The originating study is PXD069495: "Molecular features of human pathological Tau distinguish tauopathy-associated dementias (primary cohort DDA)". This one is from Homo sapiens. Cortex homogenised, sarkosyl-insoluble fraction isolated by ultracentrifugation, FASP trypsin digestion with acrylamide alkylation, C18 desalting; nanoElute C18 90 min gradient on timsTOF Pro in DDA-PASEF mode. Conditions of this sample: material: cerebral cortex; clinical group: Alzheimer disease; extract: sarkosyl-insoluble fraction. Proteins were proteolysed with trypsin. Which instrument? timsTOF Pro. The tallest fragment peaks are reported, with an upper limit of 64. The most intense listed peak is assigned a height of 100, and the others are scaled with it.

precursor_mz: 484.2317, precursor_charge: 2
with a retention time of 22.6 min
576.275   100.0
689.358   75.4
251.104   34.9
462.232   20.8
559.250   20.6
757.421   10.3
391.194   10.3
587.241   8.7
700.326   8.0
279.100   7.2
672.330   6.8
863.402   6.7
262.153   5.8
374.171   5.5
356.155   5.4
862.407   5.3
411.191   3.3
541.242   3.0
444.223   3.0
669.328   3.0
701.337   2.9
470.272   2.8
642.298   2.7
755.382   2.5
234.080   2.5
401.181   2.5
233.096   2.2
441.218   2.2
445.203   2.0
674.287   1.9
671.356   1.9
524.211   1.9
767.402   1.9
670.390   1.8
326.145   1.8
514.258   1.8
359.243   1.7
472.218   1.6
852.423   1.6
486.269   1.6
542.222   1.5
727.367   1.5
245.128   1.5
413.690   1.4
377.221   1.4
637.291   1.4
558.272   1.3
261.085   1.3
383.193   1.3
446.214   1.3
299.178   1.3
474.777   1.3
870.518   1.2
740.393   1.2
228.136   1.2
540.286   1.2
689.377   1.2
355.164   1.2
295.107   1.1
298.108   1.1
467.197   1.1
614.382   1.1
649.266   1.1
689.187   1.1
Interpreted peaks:
- y5, 576.275
- y6, 689.358
- a2, 251.104
- y4, 462.232
- b5-H2O, 559.250
- y3, 391.194
- b2, 279.100
- y6-NH3, 672.330
- y2, 262.153
- b3-H2O, 374.171
- y4-H2O, 444.223
- y4-NH3, 445.203
- y6-H2O, 671.356
- y7, 852.423
- y2-NH3, 245.128
- b2-H2O, 261.085
- int. LN, 228.136
Top hit: DYLNAESR (confidence 99%)
Modifications: none; Chemical formula: C40H62N12O16; Backbone bonds with an ion: 6 of 7; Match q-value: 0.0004; Precursor neutral mass: 966.449 Da; Specificity: one end was not made by the enzyme; Order not fixed by the main ion series: S7-R8